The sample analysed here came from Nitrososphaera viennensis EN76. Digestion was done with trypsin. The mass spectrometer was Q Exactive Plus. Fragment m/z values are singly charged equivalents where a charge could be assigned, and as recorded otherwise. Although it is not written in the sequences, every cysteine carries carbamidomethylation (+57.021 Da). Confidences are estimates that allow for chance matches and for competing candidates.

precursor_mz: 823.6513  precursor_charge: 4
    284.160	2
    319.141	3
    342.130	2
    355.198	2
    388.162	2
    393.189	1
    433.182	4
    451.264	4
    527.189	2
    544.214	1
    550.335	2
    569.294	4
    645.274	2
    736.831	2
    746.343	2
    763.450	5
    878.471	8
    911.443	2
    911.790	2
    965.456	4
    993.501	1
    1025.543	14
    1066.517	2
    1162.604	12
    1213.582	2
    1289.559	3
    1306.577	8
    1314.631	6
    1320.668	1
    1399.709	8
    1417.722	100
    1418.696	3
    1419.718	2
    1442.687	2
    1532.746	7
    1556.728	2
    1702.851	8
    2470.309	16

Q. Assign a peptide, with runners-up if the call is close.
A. FGNNQTFRPDEPSVAVDPGTHFDNVVYLR, very strong, 99%

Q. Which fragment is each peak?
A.
| m/z | ion |
|---|---|
| 451.26 | y3 |
| 550.34 | y4 |
| 763.45 | y6 |
| 878.47 | y7 |
| 1025.54 | y8 |
| 1162.60 | y9 |
| 1320.67 | y11 |
| 1417.72 | y12 |
| 1532.75 | y13 |
| 1702.85 | y15 |
| 993.50 | y18²⁺ |
| 319.14 | b3 |
| 433.18 | b4 |
| 965.46 | b8 |
| 1306.58 | b11 |
| 1399.71 | y12-H2O |
| 544.21 | b5-NH3 |
| 1289.56 | b11-NH3 |
| 736.83 | b13-H2O²⁺ |
| 284.16 | PSV internal |
| 342.13 | PDE internal |
| 355.20 | PSVA internal |
| 393.19 | PGTH internal |
| 569.29 | PSVAVD internal |

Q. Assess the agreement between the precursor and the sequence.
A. Compared with the calculated m/z (823.6509), the error amounts to +0.5 ppm.

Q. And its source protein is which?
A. Putative cytochrome c biogenesis protein, transmembrane region (NVIE_011760, A0A060HFP4), residues 195 to 223.

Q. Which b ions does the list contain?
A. b3, b4, b8 and b11.

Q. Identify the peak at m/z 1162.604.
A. Identity of m/z 1162.604: y9 - the last 9 residues (HFDNVVYLR), charge 1+.